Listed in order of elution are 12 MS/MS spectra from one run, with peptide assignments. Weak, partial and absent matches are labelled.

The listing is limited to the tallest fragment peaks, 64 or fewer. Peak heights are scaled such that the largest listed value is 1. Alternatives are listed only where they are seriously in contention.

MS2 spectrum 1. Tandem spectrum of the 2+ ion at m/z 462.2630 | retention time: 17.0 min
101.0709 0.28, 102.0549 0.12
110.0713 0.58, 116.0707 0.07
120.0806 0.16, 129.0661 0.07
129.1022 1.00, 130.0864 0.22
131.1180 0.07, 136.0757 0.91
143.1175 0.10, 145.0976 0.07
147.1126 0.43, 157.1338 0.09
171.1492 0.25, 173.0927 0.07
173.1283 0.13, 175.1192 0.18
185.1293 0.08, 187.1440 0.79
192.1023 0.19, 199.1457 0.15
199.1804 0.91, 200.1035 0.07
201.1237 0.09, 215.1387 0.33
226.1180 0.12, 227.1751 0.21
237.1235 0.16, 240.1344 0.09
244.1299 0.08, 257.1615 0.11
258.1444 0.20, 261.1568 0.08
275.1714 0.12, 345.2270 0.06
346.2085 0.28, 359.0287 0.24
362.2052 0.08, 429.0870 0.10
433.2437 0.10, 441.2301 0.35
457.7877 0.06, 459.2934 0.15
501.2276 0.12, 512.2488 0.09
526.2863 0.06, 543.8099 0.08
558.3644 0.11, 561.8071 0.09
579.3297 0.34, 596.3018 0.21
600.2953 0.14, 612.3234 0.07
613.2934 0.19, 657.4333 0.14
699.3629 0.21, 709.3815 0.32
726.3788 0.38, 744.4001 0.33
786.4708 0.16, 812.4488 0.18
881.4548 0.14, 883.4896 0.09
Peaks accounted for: y1 +K (147.1126), y2 +N (261.1568), y3 +T (362.2052), y4 +A (433.2437), y5 +Y (596.3018), y6 +I (709.3815), b2 +TL (215.1387), y1-H2O (129.1022), y1-NH3 (130.0864), y2-NH3 (244.1299), a2 (187.1440), imm. Y (136.0757)
First choice: TLIYATNK - 0.98
Bond coverage: 6 of 7
Observed mass: 922.511 Da
Order not shown by the fragments: T1-L2
Another precursor seems to contribute: IIAGDKEVVIAQK, 3+, precursor 461.95. Ions: b2 (227.1751), y2 (275.1714), y3 (346.2085), y4 (459.2934), y5 (558.3644), y6 (657.4333), y7 (786.4708)

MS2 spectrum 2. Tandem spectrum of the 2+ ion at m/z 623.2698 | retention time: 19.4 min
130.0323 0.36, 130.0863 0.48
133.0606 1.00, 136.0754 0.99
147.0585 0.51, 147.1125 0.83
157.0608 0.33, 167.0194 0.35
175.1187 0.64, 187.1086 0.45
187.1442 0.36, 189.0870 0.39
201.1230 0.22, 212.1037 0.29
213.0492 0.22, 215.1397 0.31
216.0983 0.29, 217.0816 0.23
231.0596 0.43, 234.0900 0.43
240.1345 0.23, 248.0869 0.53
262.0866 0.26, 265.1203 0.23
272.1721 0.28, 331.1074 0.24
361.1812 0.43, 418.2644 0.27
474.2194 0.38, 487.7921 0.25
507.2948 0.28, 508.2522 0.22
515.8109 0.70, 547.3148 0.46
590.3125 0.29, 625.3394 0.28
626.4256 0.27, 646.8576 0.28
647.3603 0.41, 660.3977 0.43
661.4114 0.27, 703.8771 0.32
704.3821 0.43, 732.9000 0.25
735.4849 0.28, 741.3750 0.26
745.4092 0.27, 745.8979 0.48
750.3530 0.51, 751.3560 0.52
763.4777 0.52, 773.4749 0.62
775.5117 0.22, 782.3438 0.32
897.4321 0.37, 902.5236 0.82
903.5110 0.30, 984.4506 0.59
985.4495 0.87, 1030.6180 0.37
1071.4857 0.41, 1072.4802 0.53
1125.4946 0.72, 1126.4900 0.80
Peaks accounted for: y1 +R (175.1187), y3 +GE (361.1812), y4 +F (508.2522), y6 +QN (750.3530), y7 +F (897.4321), y8 +S (984.4506), y9 +S (1071.4857), b2 +C(+71.04)S (262.0866), b3-H2O (331.1074), a1 (147.0585), a2 (234.0900), y9+i (1072.4802)
First choice: C(+71.04)SSFQNFGER - 0.99
Bond coverage: 7 of 9
Observed mass: 1244.525 Da
Order not shown by the fragments: Q5-N6, G8-E9

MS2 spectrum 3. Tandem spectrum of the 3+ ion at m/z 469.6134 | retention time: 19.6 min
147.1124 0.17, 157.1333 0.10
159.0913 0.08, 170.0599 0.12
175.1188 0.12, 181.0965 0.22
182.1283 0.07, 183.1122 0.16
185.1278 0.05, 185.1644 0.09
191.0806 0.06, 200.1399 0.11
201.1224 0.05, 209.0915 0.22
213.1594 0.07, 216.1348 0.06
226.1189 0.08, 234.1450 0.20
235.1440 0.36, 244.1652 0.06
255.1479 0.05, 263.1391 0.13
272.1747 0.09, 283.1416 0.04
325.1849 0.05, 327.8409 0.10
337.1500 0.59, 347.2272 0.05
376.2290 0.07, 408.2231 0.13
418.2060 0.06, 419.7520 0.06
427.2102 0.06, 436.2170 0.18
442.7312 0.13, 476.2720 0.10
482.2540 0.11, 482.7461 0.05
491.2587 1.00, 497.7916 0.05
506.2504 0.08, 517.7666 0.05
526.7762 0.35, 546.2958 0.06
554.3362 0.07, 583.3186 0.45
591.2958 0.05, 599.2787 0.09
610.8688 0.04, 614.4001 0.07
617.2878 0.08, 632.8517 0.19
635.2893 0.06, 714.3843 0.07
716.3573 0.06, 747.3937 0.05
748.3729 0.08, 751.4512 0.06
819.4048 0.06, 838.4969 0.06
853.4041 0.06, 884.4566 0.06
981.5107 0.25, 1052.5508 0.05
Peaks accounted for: y1 +K (147.1124), y2 +P (244.1652), y5 +TLR (614.4001), y6 +H (751.4512), y6²⁺ (376.2290), y9²⁺ +TAA (497.7916), y10²⁺ +L (554.3362), y11²⁺ +I (610.8688), a2 (272.1747), imm. W (159.0913)
First choice: WILTAAHTLRPK - 0.90
Bond coverage: 7 of 11
Observed mass: 1405.818 Da
Order not shown by the fragments: T4-A6, T8-R10

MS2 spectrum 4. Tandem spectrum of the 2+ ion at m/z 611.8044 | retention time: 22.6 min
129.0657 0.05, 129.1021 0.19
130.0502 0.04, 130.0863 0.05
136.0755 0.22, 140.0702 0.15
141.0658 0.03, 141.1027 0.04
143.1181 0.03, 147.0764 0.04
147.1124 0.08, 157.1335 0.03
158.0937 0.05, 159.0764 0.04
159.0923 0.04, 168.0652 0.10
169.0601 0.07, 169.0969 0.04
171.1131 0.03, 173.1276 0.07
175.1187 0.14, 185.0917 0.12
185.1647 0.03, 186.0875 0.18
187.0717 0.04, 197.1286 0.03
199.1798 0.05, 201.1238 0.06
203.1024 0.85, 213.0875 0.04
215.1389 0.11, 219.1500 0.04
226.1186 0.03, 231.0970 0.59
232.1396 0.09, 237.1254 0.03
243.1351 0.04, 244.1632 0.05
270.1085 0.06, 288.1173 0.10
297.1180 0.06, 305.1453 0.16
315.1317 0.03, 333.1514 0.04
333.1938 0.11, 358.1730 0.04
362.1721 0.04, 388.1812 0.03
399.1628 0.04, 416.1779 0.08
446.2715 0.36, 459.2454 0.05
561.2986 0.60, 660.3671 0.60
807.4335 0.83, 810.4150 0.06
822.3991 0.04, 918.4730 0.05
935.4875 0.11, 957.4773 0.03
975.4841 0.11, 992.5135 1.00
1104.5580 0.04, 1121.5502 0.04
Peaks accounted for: y1 +R (175.1187), y2 +G (232.1396), y4 +LT (446.2715), y5 +D (561.2986), y6 +V (660.3671), y7 +F (807.4335), y8 +Q (935.4875), y9 +G (992.5135), y10 +E (1121.5502), b2 +TE (231.0970), b3 +G (288.1173), b4 +Q (416.1779), y1-NH3 (158.0937), y8-NH3 (918.4730), y8-H2O²⁺ (459.2454), y9-NH3 (975.4841), b2-H2O (213.0875), b3-H2O (270.1085), a2 (203.1024), a4 (388.1812), int. TG-H2O (141.0658), int. TG (159.0764), int. EG-H2O (169.0601), int. GQ (186.0875), int. EG (187.0717), int. LT-H2O (197.1286), int. LT (215.1389), int. EGQ-H2O (297.1180), int. EGQ (315.1317), int. FVD (362.1721)
First choice: TEGQFVDLTGR - 0.99
Bond coverage: 9 of 10
Observed mass: 1221.594 Da
Order not shown by the fragments: L8-T9

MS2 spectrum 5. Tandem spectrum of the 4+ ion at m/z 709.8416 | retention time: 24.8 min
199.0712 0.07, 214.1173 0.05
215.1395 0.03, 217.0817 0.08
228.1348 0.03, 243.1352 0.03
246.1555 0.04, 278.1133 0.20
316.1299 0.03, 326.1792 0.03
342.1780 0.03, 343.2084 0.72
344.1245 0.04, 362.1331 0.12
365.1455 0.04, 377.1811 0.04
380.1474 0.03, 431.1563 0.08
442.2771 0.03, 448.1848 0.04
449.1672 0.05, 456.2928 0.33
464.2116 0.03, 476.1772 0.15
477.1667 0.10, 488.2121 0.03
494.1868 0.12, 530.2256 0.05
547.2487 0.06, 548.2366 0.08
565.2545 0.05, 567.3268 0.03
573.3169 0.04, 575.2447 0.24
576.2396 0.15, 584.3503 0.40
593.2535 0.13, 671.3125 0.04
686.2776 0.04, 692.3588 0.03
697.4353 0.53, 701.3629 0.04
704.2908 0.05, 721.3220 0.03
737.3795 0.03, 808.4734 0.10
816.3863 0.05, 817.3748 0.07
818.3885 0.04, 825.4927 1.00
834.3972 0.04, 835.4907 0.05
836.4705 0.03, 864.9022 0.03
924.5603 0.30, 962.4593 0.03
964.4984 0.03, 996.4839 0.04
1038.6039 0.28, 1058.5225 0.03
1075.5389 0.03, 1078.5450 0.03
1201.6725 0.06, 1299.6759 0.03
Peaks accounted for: y4 (442.2771), y5 +M (573.3169), b6 (671.3125), b9 +PLD (996.4839)
First choice: GDIHTFPLDLSNSAHHSLSSM(+15.99)MAVPR - 0.55
Observed mass: 2835.337 Da
Another precursor seems to contribute: ESYNVQLQLPAR, 2+, precursor 709.37. Ions: b2 (217.0817), y2 (246.1555), y3 (343.2084), b3 (380.1474), y4 (456.2928), b4 (494.1868), y5 (584.3503), b5 (593.2535), y6 (697.4353), y7 (825.4927), b7 (834.3972), y8 (924.5603), b8 (962.4593), y9 (1038.6039), b9 (1075.5389), y10 (1201.6725)

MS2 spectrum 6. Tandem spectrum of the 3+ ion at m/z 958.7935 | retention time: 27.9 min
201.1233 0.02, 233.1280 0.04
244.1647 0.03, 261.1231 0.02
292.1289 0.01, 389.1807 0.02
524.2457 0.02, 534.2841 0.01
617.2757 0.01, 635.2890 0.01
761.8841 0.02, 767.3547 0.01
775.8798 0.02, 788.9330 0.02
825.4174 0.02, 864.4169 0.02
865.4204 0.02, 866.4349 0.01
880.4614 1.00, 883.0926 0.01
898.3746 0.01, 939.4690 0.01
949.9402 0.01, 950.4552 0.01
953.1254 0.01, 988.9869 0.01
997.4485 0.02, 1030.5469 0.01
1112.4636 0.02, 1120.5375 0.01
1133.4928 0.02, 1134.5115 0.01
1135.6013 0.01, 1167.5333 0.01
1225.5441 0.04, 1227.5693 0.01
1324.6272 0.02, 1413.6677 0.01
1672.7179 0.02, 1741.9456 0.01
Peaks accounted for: y4 (524.2457), y7 +MQD (898.3746), y8 +V (997.4485), y9 +D (1112.4636), y10 +L (1225.5441), y11 +V (1324.6272), b13²⁺ (775.8798), b14²⁺ +V (825.4174), b16²⁺ +LD (939.4690), b17²⁺ +V (988.9869), b13-NH3²⁺ (767.3547), b20-NH3²⁺ (1167.5333), a2 (201.1233), precursor-NH3³⁺ (953.1254)
First choice: IDSLLENDRQQTHVLDVMQDSFDR - 0.90
Bond coverage: 6 of 23
Observed mass: 2873.359 Da
Order not shown by the fragments: I1-H13, M18-D20, S21-R24

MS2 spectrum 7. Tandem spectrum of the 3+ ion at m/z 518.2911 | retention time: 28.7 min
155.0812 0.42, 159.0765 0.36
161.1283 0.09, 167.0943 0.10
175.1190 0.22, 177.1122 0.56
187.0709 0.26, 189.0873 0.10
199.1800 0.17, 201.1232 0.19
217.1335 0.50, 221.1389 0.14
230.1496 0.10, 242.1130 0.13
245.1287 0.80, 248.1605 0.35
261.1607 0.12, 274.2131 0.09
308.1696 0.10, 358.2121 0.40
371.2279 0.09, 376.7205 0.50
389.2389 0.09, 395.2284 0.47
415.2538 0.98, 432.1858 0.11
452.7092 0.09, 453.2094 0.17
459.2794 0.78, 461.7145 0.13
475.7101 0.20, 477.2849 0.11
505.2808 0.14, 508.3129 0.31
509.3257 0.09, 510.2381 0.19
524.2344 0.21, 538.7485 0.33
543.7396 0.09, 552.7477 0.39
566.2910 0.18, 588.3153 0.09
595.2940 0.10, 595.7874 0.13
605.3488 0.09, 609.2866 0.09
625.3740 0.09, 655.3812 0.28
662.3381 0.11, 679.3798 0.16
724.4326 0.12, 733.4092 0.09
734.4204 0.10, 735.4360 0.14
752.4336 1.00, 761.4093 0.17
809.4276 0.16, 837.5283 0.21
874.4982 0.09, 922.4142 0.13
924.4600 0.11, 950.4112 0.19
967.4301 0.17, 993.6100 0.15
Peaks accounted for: y1 +R (175.1190), y3 +YD (453.2094), y4 +I (566.2910), y5 +I (679.3798), b5 (662.3381), b6 +V (761.4093), b7 +L (874.4982)
First choice: FNRPFVLIIYDR - 0.90
Bond coverage: 6 of 11
Observed mass: 1551.851 Da
Order not shown by the fragments: F1-F5, Y10-D11

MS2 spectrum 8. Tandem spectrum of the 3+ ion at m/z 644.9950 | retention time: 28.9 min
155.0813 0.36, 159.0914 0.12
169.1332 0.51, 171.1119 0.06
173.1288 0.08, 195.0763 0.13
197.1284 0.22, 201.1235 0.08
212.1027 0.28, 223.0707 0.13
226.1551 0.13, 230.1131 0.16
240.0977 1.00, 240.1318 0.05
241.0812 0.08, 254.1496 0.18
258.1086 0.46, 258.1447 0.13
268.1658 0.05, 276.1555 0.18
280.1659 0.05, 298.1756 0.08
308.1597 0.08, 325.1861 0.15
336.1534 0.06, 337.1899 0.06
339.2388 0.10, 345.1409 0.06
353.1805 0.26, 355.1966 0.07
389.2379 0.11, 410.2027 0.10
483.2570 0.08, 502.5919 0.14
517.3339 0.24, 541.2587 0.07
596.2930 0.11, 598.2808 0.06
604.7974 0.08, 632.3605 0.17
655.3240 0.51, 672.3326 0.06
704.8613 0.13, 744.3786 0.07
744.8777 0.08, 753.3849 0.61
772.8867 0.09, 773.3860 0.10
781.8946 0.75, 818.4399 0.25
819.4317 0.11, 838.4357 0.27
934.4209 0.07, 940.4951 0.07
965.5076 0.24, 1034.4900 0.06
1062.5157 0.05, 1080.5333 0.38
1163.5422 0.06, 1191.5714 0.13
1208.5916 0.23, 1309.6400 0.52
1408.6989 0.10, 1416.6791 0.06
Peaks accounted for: y2 +EK (276.1555), y3 +L (389.2379), y4 +K (517.3339), y5 +D (632.3605), y6 +W (818.4399), y7 +F (965.5076), y7²⁺ (483.2570), y8 +D (1080.5333), y9 +Q (1208.5916), y9²⁺ (604.7974), y10 +T (1309.6400), y10²⁺ (655.3240), y11 +V (1408.6989), y11²⁺ (704.8613), y12²⁺ +P (753.3849), y13²⁺ +G (781.8946), y14²⁺ +L (838.4357), b2 +EQ (258.1086), y2-H2O (258.1447), y8-H2O (1062.5157), y9-NH3 (1191.5714), y9-NH3²⁺ (596.2930), y12-H2O²⁺ (744.3786), y12-NH3²⁺ (744.8777), y13-NH3²⁺ (773.3860), b2-H2O (240.0977), b2-NH3 (241.0812), b3-H2O (353.1805), b4-H2O (410.2027), a2 (230.1131), int. GP (155.0813), int. PV-CO (169.1332), int. LG (171.1119), int. VT-CO (173.1288), int. PV (197.1284), int. VT (201.1235), int. GPV (254.1496), int. LGP (268.1658), int. PVT-H2O (280.1659), int. PVT (298.1756), int. TQD (345.1409), int. GPVT (355.1966), int. PVTQD (541.2587), imm. W (159.0914)
First choice: EQLGPVTQDFWDKLEK - 0.99
Bond coverage: 13 of 15
Observed mass: 1931.963 Da
Order not shown by the fragments: E1-Q2, E15-K16

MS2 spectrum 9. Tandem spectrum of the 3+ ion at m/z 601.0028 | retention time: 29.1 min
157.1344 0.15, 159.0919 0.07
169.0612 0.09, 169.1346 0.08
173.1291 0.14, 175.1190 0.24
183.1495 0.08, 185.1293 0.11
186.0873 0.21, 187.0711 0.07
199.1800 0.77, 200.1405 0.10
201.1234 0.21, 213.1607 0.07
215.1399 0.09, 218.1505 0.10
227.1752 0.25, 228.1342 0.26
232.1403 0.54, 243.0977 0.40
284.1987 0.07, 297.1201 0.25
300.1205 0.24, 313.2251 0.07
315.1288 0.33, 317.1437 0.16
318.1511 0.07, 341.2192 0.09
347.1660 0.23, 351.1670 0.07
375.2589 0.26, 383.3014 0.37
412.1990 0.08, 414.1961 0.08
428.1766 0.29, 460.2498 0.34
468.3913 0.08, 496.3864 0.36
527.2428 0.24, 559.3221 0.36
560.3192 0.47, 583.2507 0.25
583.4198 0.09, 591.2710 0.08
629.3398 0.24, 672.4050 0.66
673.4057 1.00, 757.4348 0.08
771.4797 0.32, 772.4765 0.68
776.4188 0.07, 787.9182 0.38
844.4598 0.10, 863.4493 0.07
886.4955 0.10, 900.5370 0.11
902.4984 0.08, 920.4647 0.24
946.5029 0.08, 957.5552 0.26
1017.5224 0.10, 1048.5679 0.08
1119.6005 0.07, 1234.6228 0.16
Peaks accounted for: y2 +AK (218.1505), y5 +PWQ (629.3398), y6 +F (776.4188), y7 +S (863.4493), y8 +G (920.4647), y9 +K (1048.5679), y10 +A (1119.6005), y11 +D (1234.6228), y15²⁺ (787.9182), y16²⁺ +I (844.4598), b2 +II (227.1752), b3 +G (284.1987), b4 +G (341.2192), y2-H2O (200.1405), y2-NH3 (201.1234), a2 (199.1800), a4 (313.2251), int. IGG (228.1342), int. PWQ (412.1990), imm. W (159.0919)
First choice: IIGGLLDAKGSFPWQAK - 0.99
Bond coverage: 12 of 16
Observed mass: 1799.987 Da
Order not shown by the fragments: P13-Q15, A16-K17

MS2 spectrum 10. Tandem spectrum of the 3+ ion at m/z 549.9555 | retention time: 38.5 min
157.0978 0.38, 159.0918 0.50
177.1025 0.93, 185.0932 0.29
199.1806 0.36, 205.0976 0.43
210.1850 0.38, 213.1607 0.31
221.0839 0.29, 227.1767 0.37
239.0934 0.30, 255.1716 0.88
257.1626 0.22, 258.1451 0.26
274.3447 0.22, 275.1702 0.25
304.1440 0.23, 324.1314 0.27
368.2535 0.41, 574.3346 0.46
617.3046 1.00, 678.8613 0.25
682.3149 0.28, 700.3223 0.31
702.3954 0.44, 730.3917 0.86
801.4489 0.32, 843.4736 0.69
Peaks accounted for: y2 +QK (275.1702), y4 +WL (574.3346), y5 +Q (702.3954), y6 +V (801.4489), y11²⁺ (678.8613), b2 +GF (205.0976), b7 (700.3223), y2-NH3 (258.1451), b7-H2O (682.3149), a2 (177.1025), imm. W (159.0918)
First choice: GFSPPDVFVQWLQK - 0.99
Bond coverage: 7 of 13
Observed mass: 1646.845 Da
Order not shown by the fragments: G1-F2, P4-V7, W11-L12, Q13-K14

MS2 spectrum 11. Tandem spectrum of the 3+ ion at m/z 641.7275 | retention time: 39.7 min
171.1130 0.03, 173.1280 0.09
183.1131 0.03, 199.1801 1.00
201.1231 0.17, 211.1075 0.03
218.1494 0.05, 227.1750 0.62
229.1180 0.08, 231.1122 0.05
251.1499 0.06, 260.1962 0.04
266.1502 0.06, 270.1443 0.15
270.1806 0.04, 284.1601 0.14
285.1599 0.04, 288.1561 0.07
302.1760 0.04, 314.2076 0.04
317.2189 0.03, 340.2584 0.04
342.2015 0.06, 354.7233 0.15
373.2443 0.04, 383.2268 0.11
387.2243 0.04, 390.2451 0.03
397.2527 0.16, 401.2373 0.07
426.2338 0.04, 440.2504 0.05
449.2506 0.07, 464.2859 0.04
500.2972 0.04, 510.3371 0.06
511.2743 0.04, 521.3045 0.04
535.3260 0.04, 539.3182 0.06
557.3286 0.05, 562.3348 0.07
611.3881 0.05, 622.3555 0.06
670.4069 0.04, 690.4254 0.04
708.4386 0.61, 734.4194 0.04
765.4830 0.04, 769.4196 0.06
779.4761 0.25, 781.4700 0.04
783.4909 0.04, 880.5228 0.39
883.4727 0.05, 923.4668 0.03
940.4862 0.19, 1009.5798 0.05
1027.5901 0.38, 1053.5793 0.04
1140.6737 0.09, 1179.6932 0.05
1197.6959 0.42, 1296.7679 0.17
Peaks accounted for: y2 +LK (260.1962), y3 +H (397.2527), y4 +L (510.3371), y5 +T (611.3881), y6 +P (708.4386), y6²⁺ (354.7233), y7 +A (779.4761), y7²⁺ (390.2451), y8 +T (880.5228), y9 +F (1027.5901), y10 +L (1140.6737), y11 +G (1197.6959), y12 +V (1296.7679), b2 +LL (227.1750), b3 +L (340.2584), b8 (783.4909), y6-H2O (690.4254), y9-H2O (1009.5798), y11-H2O (1179.6932), b8-H2O (765.4830), a2 (199.1801), int. GL (171.1130), int. LS-CO (173.1280), int. LS-H2O (183.1131), int. LS (201.1231), int. LH (251.1499), int. TAP (270.1443), int. VGL (270.1806), int. STV (288.1561), int. LLS (314.2076), int. APTL (383.2268), int. STVV (387.2243), int. LSTV (401.2373), int. PTLH (449.2506), int. PTLHL (562.3348)
First choice: LLLSTVVGLFTAPTLHLK - 0.99
Bond coverage: 13 of 17
Observed mass: 1922.161 Da
Order not shown by the fragments: S4-V6, L17-K18

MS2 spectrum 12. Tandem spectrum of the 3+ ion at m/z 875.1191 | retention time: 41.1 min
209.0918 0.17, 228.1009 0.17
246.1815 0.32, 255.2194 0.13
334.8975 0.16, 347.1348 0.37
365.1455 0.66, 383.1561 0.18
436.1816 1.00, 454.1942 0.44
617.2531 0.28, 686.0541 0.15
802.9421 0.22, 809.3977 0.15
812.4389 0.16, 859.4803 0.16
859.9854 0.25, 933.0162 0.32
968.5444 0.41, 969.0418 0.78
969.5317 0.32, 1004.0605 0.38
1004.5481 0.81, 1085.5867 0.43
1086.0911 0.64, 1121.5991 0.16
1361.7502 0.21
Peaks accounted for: y2 +VK (246.1815), y12 (1361.7502), y14²⁺ +SR (802.9421), y15²⁺ +L (859.4803), y16²⁺ +F (933.0162), y17²⁺ +A (968.5444), y18²⁺ +A (1004.0605), y19²⁺ +Y (1085.5867), b2 +(-17.03)-QP (209.0918), b4 +SS (383.1561), b5 +A (454.1942), b6 +Y (617.2531), b4-H2O (365.1455), b5-H2O (436.1816), y15²⁺+i (859.9854), y17²⁺+i (969.0418), y19²⁺+i (1086.0911)
First choice: (-17.03)-QPSSAYAAFLSRPPSTWLTAYVVK - 0.90
Bond coverage: 10 of 23
Observed mass: 2622.335 Da
Order not shown by the fragments: Q1-P2, S11-R12, P13-V22, V23-K24

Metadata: Proteins were subjected to digestion with trypsin. Fragmentation: HCD; instrument: Orbitrap Exploris 240.